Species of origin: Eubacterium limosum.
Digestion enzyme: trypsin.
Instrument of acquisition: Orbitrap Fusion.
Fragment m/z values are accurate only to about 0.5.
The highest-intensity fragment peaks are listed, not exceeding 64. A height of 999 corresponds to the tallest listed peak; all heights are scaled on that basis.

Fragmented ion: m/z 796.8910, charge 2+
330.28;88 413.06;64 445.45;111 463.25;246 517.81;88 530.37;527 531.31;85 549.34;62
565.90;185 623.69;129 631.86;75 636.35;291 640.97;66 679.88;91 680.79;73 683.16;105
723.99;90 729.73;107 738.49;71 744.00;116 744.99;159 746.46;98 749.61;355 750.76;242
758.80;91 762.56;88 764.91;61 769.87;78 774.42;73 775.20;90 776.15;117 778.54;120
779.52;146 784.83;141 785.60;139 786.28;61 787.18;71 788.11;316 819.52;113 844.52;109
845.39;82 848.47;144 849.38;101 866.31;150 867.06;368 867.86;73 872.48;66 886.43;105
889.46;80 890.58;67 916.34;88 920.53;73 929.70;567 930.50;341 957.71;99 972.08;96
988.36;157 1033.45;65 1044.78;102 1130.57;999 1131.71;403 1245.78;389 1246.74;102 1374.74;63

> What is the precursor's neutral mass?
Multiplying (m/z − 1.00728) by 2 gives a neutral mass of 1591.767 Da.

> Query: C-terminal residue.
Lysine [K].

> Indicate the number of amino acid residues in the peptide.
15 residues in total.

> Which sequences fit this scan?
1) FSIDPNAVISEESGK, 0.99

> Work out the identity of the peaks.
1130.57: y11 | 1131.71: y11 isotope | 1245.78: y12 | 749.61: y7 | 788.11: parent-H2O 2+ | 636.35: y6 | 463.25: b4 | 565.90: y11 2+ | 848.47: y8 | 844.52: b8 | 1246.74: y12 isotope | 849.38: y8 isotope | 679.88: y13 2+ | 330.28: b3-H2O | 1033.45: y10 | 549.34: y5

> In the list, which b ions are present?
b4 and b8.